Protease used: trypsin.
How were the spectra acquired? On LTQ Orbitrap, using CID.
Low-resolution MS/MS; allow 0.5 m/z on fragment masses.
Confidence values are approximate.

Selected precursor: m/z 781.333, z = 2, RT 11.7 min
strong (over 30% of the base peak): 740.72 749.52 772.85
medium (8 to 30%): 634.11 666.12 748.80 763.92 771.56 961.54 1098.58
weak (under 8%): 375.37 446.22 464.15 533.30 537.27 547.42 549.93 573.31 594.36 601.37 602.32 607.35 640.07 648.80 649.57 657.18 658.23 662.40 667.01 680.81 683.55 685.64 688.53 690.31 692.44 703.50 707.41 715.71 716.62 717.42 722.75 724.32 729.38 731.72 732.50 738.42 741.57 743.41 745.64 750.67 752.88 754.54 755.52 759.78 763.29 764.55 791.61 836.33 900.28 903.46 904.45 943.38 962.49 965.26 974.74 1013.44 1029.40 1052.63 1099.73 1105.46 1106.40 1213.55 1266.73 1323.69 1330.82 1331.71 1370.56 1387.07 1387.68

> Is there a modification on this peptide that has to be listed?
Yes; oxidation on M3.

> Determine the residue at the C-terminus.
The residue is arginine (R).

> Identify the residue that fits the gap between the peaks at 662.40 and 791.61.
That is a gap of 129.21, so it matches glutamate (E) (residue mass 129.04).

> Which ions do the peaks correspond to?
533.30 -> y5+, 662.40 -> y6+ +E, 791.61 -> y7+ +E, 904.45 -> y8+ +I, 961.54 -> y9+ +G, 1098.58 -> y10+ +H, 1213.55 -> y11+ +D, 680.81 -> y12++ +M[+15.9949], 724.32 -> y13++ +S, 601.37 -> b5+, 771.56 -> b7+ +GI, 900.28 -> b8+ +E, 1029.40 -> b9+ +E, 602.32 -> b5+ M+1, 962.49 -> y9+ M+1, 1099.73 -> y10+ M+1

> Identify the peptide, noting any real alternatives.
NSM[+15.9949]DHGIEESAAER (99%)